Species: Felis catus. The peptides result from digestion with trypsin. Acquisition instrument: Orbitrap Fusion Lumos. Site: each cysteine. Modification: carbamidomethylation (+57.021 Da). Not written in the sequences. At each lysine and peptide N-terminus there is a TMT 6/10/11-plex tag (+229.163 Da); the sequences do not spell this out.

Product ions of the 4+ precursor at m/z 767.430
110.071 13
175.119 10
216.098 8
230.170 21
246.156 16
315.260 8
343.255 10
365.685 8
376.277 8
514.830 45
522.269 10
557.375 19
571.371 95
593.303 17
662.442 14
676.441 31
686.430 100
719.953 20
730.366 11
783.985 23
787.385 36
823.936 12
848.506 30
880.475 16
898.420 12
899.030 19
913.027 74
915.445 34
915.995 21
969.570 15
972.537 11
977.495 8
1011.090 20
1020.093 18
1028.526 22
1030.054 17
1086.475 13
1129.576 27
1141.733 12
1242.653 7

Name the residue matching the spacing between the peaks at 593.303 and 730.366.
Observed difference: 137.063. Matching residue: histidine (H). Residue mass: 137.059.

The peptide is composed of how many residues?
It contains 24 residues.

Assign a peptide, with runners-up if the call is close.
IAAGEKIPLSQEEITLQGHAFEAR
Certainty: secure

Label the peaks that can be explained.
{"imm. H": 110.071, "y1": 175.119, "int SQ": 216.098, "whole tag": 230.170, "y2": 246.156, "a1": 315.260, "b1": 343.255, "y6 2+": 365.685, "b6 2+": 514.830, "y4": 522.269, "b7 2+": 571.371, "y5": 593.303, "b9 2+": 676.441, "b10 2+": 719.953, "y6": 730.366, "b11 2+": 783.985, "y7": 787.385, "b12 2+": 848.506, "y8-NH3": 898.420, "b13 2+": 913.027, "y8": 915.445, "b14 2+": 969.570, "b15-H2O 2+": 1011.090, "b15 2+": 1020.093, "y9": 1028.526, "y10": 1129.576, "b7": 1141.733, "y11": 1242.653}

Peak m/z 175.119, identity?
m/z 175.119 is identified as y1, representing the last residue (R), charge 1+.